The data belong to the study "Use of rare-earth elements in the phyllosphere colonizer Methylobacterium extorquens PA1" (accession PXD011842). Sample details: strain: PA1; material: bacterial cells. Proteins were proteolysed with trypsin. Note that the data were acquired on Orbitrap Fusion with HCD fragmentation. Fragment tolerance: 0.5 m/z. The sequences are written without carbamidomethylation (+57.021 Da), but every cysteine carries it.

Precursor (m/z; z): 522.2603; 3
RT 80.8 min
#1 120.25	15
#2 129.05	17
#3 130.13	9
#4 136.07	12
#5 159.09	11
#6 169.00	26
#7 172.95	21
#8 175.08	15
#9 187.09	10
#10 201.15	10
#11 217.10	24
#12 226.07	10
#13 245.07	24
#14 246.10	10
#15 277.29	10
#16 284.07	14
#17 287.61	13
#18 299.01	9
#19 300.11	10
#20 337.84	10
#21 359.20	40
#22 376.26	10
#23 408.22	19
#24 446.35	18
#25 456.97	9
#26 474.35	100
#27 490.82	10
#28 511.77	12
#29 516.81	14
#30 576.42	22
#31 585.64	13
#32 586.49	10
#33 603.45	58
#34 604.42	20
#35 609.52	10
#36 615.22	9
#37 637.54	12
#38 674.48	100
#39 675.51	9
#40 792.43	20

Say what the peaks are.
175.08 y1
359.20 y3
474.35 y4
603.45 y5
674.48 y6
337.84 y6++
245.07 b2
792.43 b7
446.35 b8++
120.25 Imm-F
604.42 y5 isotope
675.51 y6 isotope

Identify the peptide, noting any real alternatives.
IMFEVDGVAEDIAR - 99%